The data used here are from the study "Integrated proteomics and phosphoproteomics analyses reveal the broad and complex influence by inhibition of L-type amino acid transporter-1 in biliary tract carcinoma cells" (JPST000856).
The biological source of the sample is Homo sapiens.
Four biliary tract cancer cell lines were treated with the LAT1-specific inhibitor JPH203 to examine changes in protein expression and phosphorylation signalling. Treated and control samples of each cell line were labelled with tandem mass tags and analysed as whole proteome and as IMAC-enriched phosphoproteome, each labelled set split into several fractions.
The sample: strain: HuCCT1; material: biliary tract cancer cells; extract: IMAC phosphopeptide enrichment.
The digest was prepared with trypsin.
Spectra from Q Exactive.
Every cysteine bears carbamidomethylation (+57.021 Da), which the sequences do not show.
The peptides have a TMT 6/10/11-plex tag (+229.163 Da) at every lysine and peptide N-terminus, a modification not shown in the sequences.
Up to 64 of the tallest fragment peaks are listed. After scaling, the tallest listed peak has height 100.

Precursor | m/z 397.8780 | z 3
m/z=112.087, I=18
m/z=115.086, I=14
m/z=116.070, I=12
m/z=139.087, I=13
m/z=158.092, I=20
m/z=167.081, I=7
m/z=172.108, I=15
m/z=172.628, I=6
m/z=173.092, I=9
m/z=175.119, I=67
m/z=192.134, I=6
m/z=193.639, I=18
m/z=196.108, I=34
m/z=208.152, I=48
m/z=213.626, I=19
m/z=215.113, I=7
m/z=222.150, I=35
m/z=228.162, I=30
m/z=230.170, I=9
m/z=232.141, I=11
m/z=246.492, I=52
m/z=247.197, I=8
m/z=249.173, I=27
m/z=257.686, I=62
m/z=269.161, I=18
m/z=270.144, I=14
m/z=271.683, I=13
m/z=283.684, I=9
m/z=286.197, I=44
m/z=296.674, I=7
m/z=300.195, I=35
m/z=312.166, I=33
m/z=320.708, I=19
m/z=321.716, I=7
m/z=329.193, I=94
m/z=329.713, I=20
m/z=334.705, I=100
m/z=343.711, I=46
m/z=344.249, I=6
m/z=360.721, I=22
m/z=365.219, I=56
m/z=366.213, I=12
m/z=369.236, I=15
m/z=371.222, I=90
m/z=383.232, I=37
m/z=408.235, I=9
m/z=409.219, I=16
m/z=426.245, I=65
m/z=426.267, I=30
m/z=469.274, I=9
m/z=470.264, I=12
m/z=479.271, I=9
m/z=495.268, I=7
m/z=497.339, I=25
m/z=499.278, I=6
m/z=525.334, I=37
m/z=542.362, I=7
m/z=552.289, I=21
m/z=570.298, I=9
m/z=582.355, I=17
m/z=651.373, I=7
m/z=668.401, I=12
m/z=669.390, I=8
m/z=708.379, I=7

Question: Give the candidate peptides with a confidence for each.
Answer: RGVGS[Phospho]PPGR - firm, 99%

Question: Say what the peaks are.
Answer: 334.705 -> b5-H3PO4 2+, 329.193 -> y3, 175.119 -> y1, 426.245 -> y4, 365.219 -> precursor-H3PO4 3+, 383.232 -> b6-H3PO4 2+, 525.334 -> b3-NH3, 222.150 -> b2 2+, 300.195 -> b4 2+, 312.166 -> y3-NH3, 426.267 -> b2-NH3, 552.289 -> y6-H3PO4, 158.092 -> y1-NH3, 213.626 -> y4 2+, 112.087 -> imm. R-NH3, 193.639 -> b1 2+, 582.355 -> b4-NH3, 409.219 -> y4-NH3, 271.683 -> b3 2+, 668.401 -> b5-H3PO4, 232.141 -> y2, 230.170 -> tag ion, 408.235 -> y4-H2O, 708.379 -> y8-H3PO4, 542.362 -> b3, 495.268 -> y5-H3PO4, 215.113 -> y2-NH3

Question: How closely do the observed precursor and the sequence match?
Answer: m/z calculated: 397.8781. Resulting error: -0.2 ppm.

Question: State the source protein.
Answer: Histone-lysine N-methyltransferase NSD2 (NSD2, O96028), residues 433 to 441.

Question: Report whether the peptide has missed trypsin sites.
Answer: 1 skipped, after R1.

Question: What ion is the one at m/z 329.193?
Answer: At m/z 329.193 the ion is y3, which denotes the last 3 residues (PGR), charge 1+.